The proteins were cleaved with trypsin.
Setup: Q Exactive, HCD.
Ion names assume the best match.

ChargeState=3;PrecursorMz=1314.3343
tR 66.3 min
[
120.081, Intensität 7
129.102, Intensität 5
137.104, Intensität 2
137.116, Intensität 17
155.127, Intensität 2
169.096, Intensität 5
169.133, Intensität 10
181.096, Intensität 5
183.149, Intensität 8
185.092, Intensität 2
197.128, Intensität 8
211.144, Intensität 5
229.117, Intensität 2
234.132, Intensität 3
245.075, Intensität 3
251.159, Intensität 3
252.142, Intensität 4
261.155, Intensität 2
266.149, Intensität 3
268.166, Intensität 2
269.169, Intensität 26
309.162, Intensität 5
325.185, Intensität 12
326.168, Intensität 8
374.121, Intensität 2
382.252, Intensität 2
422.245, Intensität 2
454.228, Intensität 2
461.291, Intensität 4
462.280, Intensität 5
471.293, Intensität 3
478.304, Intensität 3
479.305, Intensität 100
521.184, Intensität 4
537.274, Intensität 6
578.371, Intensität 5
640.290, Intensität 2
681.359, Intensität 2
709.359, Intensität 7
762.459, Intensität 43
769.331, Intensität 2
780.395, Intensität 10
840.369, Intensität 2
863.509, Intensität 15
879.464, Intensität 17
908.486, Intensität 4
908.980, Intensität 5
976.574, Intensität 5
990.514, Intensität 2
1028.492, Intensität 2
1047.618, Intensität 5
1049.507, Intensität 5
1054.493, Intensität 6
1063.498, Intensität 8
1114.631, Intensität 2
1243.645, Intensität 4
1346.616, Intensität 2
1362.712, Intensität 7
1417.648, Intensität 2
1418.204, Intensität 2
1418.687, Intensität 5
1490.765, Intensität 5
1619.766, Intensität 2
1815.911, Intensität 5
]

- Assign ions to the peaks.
  155.127: y1 +K(+8.01); 269.169: y2 +N; 382.252: y3 +I; 479.305: y4 +P; 578.371: y5 +V; 762.459: y7 +PS; 863.509: y8 +T; 976.574: y9 +L; 1047.618: y10 +A; 1362.712: y13 +GEE; 1490.765: y15 +GA; 908.486: y18^2 +PVE; 309.162: b3 +K(+8.01)GD; 422.245: b4 +L; 537.274: b5 +D; 709.359: b7 +TA; 780.395: b8 +A; 879.464: b9 +V; 1114.631: b11 +K(+8.01)V; 1063.498: b20^2; 137.116: y1-18; 251.159: y2-18; 252.142: y2-17; 461.291: y4-18; 462.280: y4-17; 1054.493: b20-18^2; 681.359: a7; 169.096: internal AP; 169.133: internal PV-28; 183.149: internal PI-28; 185.092: internal PS; 197.128: internal PV; 211.144: internal PI; 229.117: internal DL; 245.075: internal DE; 268.166: internal APV; 325.185: internal PIN; 326.168: internal PVE; 454.228: internal PVEGA; 521.184: internal EFDE; 120.081: Imm-F; 908.980: y18^2+i

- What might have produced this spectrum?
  {"K(+8.01)GDLDTAAVK(+8.01)VEFDEEFSGAPVEGAGEEALTPSVPINK(+8.01)": 0.99}

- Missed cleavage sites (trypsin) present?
  Zero missed sites.

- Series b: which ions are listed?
  b3, b4, b5, b7, b8, b9, b11 and b20.

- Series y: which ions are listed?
  y1, y2, y3, y4, y5, y7, y8, y9, y10, y13, y15 and y18.

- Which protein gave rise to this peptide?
  DNA topoisomerase 2-beta (TOP2B, Q02880), residues 1262 to 1299.